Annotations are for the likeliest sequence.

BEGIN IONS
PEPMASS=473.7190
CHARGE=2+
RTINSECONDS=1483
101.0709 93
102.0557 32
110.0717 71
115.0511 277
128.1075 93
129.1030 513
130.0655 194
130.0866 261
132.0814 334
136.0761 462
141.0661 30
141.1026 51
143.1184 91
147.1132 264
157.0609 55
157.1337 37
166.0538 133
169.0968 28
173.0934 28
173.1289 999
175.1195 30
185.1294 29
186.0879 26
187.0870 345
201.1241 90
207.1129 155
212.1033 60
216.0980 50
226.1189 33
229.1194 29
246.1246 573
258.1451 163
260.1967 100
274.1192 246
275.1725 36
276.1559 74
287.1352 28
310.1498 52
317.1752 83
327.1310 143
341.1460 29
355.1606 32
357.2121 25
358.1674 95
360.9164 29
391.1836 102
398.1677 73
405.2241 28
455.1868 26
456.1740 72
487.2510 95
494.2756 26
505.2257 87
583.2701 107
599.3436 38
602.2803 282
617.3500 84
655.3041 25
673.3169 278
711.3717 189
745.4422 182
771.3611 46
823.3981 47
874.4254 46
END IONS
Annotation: 147.1132 [y1], 276.1559 [y2], 391.1836 [y3], 505.2257 [y4], 602.2803 [y5], 673.3169 [y6], 274.1192 [b2], 129.1030 [y1-H2O], 130.0866 [y1-NH3], 258.1451 [y2-H2O], 655.3041 [y6-H2O], 246.1246 [a2], 327.1310 [internal PND], 398.1677 [internal APND], 456.1740 [internal PNDE], 102.0557 [imm E]
Sequence: SWAPNDEK (prob. 99%)
Modifications: none; Molecular formula: C41H59N11O15; Calculated mass: 945.4192 Da; Precursor error: +4.5 ppm; Cleavages seen: 6 of 7; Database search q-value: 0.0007; Protein: Transcriptional coactivator p15 (PC4) C-terminal domain-containing protein (FUT82_04540, A0A0B7GTJ1); Measured neutral mass: 945.423 Da

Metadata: Recorded for this sample: material: cell pellet. The protease here was trypsin. The peptides were measured on Q Exactive.